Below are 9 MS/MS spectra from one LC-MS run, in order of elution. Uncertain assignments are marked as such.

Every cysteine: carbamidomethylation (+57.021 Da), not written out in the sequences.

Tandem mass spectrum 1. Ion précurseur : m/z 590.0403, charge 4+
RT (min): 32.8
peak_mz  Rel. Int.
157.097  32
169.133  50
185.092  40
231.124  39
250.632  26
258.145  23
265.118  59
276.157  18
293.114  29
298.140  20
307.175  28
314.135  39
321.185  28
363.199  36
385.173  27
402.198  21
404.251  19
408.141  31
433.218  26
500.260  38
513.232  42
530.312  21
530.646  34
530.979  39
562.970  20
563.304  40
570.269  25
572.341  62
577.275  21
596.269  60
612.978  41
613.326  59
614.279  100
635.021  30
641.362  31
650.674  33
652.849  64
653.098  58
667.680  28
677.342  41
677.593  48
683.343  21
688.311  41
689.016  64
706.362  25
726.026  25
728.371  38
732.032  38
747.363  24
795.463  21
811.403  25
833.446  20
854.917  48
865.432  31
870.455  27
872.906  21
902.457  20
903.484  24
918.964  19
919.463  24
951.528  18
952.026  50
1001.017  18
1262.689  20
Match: YEDIKSKEEQELHDIHSTR
Posterior probability: 0.99
PTMs: none; Protein: Neuronal membrane glycoprotein M6-a (Gpm6a, P35802); Taxon: Mus musculus; Order taken from the database: K7-L12, S17-R19
Fragment ions: y(4)²⁺ (250.63), a(2) (265.12), b(2) (293.11), y(5)²⁺ (307.18), y(3) (363.20), b(3) (408.14), y(7)²⁺ (433.22), y(4) (500.26), y(15)³⁺ (612.98), y(16)³⁺ (650.67), y(17)³⁺ (689.02), y(6) (728.37), y(18)³⁺ (732.03), y(13)²⁺ (811.40), y(14)²⁺ (854.92), y(7) (865.43), b(14)²⁺ (872.91), y(15)²⁺ (918.96), y(15)²⁺+i (919.46)

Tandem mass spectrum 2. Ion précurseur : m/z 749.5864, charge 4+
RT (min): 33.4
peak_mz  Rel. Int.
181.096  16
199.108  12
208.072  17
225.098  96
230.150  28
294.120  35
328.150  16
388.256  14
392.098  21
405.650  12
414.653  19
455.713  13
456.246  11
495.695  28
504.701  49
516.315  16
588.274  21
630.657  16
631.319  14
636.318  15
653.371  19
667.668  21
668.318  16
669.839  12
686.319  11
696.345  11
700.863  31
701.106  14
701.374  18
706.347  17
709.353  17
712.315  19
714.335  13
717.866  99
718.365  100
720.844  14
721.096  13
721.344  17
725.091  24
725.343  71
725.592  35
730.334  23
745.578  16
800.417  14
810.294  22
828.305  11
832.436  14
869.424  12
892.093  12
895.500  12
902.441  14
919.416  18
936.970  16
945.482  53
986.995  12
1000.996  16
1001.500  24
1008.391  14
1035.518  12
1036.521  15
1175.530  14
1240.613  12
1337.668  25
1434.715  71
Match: SHS[+79.9663]PTHTPT[+79.9663]PETKPPTEDELHQQIK
Posterior probability: 0.95
PTMs: phosphorylation on S3 and phosphorylation on T9; Protein: Regulator of G-protein signaling 7 (Rgs7, O54829); Taxon: Mus musculus; Order taken from the database: S1-H2, P4-T7, P8-T9, P10-E11, T12-K13, T16-D18, E19-L20, Q23-K25
Fragment ions: int PT-H2O (181.10), int PT (199.11), b(2) (225.10), int TK (230.15), b(3)-H3PO4 (294.12), int PET (328.15), y(3) (388.26), b(3) (392.10), b(7)-H2O²⁺ (405.65), b(7)²⁺ (414.65), int PETK (456.25), b(9)-H3PO4²⁺ (504.70), y(4) (516.32), y(16)³⁺ (630.66), y(5) (653.37), y(12)-NH3²⁺ (709.35), y(12)²⁺ (717.87), y(12)²⁺+i (718.37), precursor-H3PO4⁴⁺ (725.09), precursor-H3PO4⁴⁺+i (725.34), precursor-H3PO4⁴⁺+2i (725.59), b(7)-H3PO4 (730.33), b(7)-H2O (810.29), b(7) (828.31), y(14)²⁺ (832.44), y(7) (895.50), y(16)-NH3²⁺ (936.97), y(16)²⁺ (945.48), y(17)-H3PO4²⁺ (987.00), b(9)-H3PO4 (1008.39), y(18)-H3PO4²⁺ (1035.52), y(10) (1240.61), y(11) (1337.67), y(12) (1434.72)

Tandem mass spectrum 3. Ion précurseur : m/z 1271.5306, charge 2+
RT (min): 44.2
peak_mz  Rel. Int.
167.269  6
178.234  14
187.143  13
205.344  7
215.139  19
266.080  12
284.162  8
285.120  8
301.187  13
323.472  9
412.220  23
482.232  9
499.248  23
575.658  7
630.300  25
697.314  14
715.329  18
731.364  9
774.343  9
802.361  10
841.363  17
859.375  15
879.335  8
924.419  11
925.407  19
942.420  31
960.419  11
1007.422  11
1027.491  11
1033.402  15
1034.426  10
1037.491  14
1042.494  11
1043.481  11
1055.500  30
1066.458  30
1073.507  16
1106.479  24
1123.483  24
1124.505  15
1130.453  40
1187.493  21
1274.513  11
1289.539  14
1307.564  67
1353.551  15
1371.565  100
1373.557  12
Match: TLS[+79.9663]QSSESGTLPSGPPGHTM[+15.9949]EVSC
Posterior probability: 0.50
Other contenders: TLSQS[+79.9663]SESGTLPSGPPGHTM[+15.9949]EVSC (0.15); TLSQSSES[+79.9663]GTLPSGPPGHTM[+15.9949]EVSC (0.15); TLSQSS[+79.9663]ESGTLPSGPPGHTM[+15.9949]EVSC (0.10)
Too few site-determining ions to place the modification firmly.
Protein: Protein NDRG2 (Ndrg2, Q9QYG0); Taxon: Mus musculus
Fragment ions under the best match: a(2) (187.14), b(2) (215.14), y(2) (266.08), b(3)-H3PO4 (284.16), b(4)-H3PO4 (412.22), b(5)-H3PO4 (499.25), b(7)-H3PO4 (715.33), b(8)-H3PO4 (802.36), b(9)-H3PO4 (859.38), y(7) (879.34), b(19)-H2O²⁺ (942.42), b(10)-H3PO4 (960.42), y(9) (1033.40), y(10)-CH4SO (1066.46), b(11)-H3PO4 (1073.51), y(11)-CH4SO (1123.48), y(10) (1130.45), y(11) (1187.49), y(12) (1274.51), y(13)-CH4SO (1307.56), y(13)-H2O (1353.55), y(13) (1371.57)

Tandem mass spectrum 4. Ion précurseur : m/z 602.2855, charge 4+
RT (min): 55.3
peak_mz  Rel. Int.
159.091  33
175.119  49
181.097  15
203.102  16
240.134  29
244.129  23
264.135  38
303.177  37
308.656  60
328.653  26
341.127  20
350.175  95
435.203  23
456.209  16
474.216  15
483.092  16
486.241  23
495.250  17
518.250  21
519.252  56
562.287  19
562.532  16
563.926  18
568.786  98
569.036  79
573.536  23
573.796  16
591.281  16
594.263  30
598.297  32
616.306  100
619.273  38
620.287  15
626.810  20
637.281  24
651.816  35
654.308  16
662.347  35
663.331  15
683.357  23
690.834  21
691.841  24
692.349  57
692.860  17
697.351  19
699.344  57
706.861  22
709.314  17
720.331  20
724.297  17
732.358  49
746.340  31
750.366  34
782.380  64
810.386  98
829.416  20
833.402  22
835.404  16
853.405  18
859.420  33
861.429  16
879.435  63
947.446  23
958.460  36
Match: ETDKYIKEFGSLPTT[+79.9663]PSEQR
Posterior probability: 0.80
Other contenders: ETDKYIKEFGS[+79.9663]LPTTPSEQR (0.10)
Too few site-determining ions to place the modification firmly.
Protein: Syntaxin-7 (Stx7, O70439); Taxon: Mus musculus
Fragment ions under the best match: y(1) (175.12), a(2) (203.10), int DK (244.13), y(2) (303.18), y(5)²⁺ (308.66), y(6)-H3PO4²⁺ (350.18), b(4)-H2O (456.21), b(4) (474.22), b(8)-H2O²⁺ (495.25), y(4) (519.25), b(9)-H2O²⁺ (568.79), y(5)-H2O (598.30), y(5) (616.31), b(5)-H2O (619.27), b(5) (637.28), b(12)-H2O²⁺ (697.35), y(6)-H3PO4 (699.34), b(6)-H2O (732.36), b(6) (750.37), b(7)-NH3 (861.43)

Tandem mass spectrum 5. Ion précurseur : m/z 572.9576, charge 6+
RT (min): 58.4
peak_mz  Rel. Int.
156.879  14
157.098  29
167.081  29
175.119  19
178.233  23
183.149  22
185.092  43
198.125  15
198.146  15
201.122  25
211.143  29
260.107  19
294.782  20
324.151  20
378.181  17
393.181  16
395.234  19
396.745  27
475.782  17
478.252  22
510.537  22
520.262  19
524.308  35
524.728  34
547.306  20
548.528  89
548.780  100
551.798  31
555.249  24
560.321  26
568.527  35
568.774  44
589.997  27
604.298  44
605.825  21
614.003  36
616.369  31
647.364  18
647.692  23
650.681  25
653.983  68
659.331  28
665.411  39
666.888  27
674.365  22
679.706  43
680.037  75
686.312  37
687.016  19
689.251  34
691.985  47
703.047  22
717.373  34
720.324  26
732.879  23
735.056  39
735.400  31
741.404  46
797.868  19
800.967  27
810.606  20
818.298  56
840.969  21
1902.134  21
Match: TPS[+79.9663]PPEEPSPLPSPTASPNHTLAPASPAPVRPR
Posterior probability: 0.45
Other contenders: T[+79.9663]PSPPEEPSPLPSPTASPNHTLAPASPAPVRPR (0.45)
Too few site-determining ions to place the modification firmly.
Fragment ions under the best match: y(1) (175.12), y(7)²⁺ (396.75), y(9)²⁺ (475.78), y(10)²⁺ (524.31), y(17)³⁺ (590.00), y(12)²⁺ (616.37), y(19)³⁺ (647.36), y(19)³⁺+i (647.69), y(13)²⁺ (666.89), y(20)³⁺ (679.71), y(20)³⁺+i (680.04), b(6) (689.25), b(7)-H3PO4 (720.32), b(7) (818.30), y(16)²⁺ (840.97)

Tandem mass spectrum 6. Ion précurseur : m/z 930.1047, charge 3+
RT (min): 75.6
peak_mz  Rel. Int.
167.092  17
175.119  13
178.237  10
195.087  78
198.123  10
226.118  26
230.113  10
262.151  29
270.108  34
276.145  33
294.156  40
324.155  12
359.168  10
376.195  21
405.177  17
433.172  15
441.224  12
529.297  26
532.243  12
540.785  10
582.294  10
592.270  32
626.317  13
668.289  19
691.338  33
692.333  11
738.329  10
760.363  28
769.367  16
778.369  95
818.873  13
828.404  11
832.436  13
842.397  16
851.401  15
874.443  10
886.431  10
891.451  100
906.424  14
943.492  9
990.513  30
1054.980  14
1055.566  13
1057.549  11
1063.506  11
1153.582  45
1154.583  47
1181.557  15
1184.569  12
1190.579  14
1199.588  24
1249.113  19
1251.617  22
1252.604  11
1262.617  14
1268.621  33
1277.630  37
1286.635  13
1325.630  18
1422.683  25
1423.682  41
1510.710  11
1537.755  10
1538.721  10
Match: HGVFLVRDSS[+79.9663]TSPGDYVLSVSENSR
Posterior probability: 0.40
Other contenders: HGVFLVRDS[+79.9663]STSPGDYVLSVSENSR (0.40); HGVFLVRDSSTS[+79.9663]PGDYVLSVSENSR (0.15)
Too few site-determining ions to place the modification firmly.
Protein: Adapter molecule crk (Crk, Q64010); Taxon: Mus musculus
Fragment ions under the best match: a(2) (167.09), y(1) (175.12), b(2) (195.09), y(2) (262.15), int PGD (270.11), b(3)-H2O (276.15), b(3) (294.16), y(3)-NH3 (359.17), y(3) (376.20), int PGDY (433.17), b(4) (441.22), int PGDYV (532.24), b(10)-H3PO4²⁺ (540.79), y(5) (592.27), y(6) (691.34), y(7)-H2O (760.36), b(15)-H3PO4²⁺ (769.37), y(7) (778.37), y(8) (891.45), y(9) (990.51), y(10) (1153.58), y(10)+i (1154.58), y(11) (1268.62), y(12) (1325.63), y(13) (1422.68), y(13)+i (1423.68)

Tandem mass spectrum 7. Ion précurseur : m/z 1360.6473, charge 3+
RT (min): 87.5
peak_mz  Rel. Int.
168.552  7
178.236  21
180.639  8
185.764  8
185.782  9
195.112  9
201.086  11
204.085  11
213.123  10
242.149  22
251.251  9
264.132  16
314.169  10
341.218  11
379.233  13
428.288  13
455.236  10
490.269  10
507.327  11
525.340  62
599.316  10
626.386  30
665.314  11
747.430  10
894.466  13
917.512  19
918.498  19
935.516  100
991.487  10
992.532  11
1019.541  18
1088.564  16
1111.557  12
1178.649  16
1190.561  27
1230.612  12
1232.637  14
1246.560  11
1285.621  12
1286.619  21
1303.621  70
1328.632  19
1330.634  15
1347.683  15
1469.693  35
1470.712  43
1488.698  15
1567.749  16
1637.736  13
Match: IPQEPRPSPEGDPS[+79.9663]PPPPPTPMSALVPDT[+79.9663]PPDTPPALK
Posterior probability: 0.35
Other contenders: IPQEPRPSPEGDPS[+79.9663]PPPPPT[+79.9663]PMSALVPDTPPDTPPALK (0.05)
Too few site-determining ions to place the modification firmly.
Fragment ions under the best match: int PP (195.11), int PPAL (379.23), y(4) (428.29), int PPPPT (490.27), y(5) (525.34), y(6) (626.39), y(9)-H2O (917.51), y(9)-NH3 (918.50), y(9) (935.52), y(21)²⁺ (1111.56), b(12)-H2O (1285.62), b(12)-NH3 (1286.62), b(12) (1303.62), y(12) (1328.63), b(14)-H3PO4 (1469.69)

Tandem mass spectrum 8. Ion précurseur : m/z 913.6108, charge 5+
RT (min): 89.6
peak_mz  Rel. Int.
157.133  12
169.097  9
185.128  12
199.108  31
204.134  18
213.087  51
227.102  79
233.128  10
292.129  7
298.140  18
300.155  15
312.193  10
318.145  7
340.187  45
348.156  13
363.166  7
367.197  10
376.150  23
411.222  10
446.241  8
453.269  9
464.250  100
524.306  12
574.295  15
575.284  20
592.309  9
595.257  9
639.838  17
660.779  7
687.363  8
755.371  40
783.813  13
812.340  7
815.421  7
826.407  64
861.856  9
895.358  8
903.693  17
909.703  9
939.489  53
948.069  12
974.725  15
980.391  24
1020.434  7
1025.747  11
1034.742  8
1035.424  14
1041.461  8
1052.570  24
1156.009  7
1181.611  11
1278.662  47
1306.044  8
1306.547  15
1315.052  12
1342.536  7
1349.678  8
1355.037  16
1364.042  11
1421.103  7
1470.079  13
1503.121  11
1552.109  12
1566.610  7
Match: IADFGMCKEHMMDGVTT[+79.9663]RTFCGTPDYIAPEIIAYQPYGK
Posterior probability: 0.30
Other contenders: IADFGMCKEHMMDGVT[+79.9663]TRTFCGTPDYIAPEIIAYQPYGK (0.30); IADFGMCKEHMMDGVTTRT[+79.9663]FCGTPDYIAPEIIAYQPYGK (0.25); IADFGMCKEHMMDGVTTRTFCGT[+79.9663]PDYIAPEIIAYQPYGK (0.10)
Too few site-determining ions to place the modification firmly.
Protein: Protein kinase C alpha type (Prkca, P20444); Taxon: Mus musculus
Fragment ions under the best match: a(2) (157.13), int AP (169.10), b(2) (185.13), int TP (199.11), y(2) (204.13), int PD (213.09), int PE (227.10), int YQ (292.13), int APE (298.14), b(3) (300.16), int PYG (318.15), int PEI (340.19), int AYQ (363.17), y(3) (367.20), int PDY (376.15), int IAPE (411.22), y(4)-H2O (446.24), int PEII (453.27), y(4) (464.25), int PEIIA (524.31), y(5)-NH3 (575.28), y(5) (592.31), b(10)²⁺ (595.26), y(11)²⁺ (639.84), b(11)²⁺ (660.78), y(6) (755.37), b(13)²⁺ (783.81), y(7) (826.41), b(15)²⁺ (861.86), b(23)³⁺ (909.70), y(8) (939.49), b(25)³⁺ (980.39), b(26)³⁺ (1034.74), b(9)-NH3 (1035.42), y(9) (1052.57), b(20)-H3PO4²⁺ (1156.01), y(10) (1181.61), y(11) (1278.66), b(23)-H3PO4²⁺ (1315.05), b(23)-H2O²⁺ (1355.04), b(23)²⁺ (1364.04), b(25)-H3PO4²⁺ (1421.10), b(25)²⁺ (1470.08), b(13) (1566.61)

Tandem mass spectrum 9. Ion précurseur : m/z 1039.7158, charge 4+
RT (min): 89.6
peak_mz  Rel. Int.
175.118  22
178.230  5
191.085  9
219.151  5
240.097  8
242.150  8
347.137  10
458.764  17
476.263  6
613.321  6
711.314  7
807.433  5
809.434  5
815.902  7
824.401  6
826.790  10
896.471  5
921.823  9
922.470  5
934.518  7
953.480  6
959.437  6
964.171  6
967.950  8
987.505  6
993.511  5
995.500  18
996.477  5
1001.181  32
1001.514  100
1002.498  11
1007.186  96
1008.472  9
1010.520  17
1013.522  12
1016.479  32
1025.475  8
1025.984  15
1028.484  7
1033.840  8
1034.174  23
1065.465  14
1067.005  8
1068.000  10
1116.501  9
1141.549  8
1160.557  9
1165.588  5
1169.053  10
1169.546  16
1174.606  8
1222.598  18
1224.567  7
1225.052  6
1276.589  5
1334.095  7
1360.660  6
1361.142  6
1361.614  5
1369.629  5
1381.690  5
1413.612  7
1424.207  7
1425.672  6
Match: SMQFDDSIGVLQANSQGFTPPGMDRSS[+79.9663]PDNSPVHGMLR
Posterior probability: 0.75
Other contenders: SMQFDDSIGVLQANSQGFTPPGMDRS[+79.9663]SPDNSPVHGMLR (0.15)
Too few site-determining ions to place the modification firmly.
Protein: Calcium-activated potassium channel subunit alpha-1 (Kcnma1, Q08460); Taxon: Mus musculus
Fragment ions under the best match: y(1) (175.12), a(2) (191.09), b(3) (347.14), y(4) (476.26), y(5) (613.32), y(8) (896.47), y(18)-H3PO4²⁺ (967.95), y(9) (1010.52), y(19)-H3PO4²⁺ (1016.48), y(19)²⁺ (1065.47), y(20)-H3PO4²⁺ (1067.01), y(22)-H3PO4²⁺ (1169.05), y(22)-H3PO4²⁺+i (1169.55), y(11) (1222.60), y(24)-H3PO4²⁺ (1276.59)

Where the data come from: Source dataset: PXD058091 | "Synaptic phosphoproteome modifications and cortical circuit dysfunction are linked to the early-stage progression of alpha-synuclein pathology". The material is from Mus musculus. The enzyme used for digestion was trypsin. Instrument used: Orbitrap Fusion Lumos. Fragmentation used: HCD.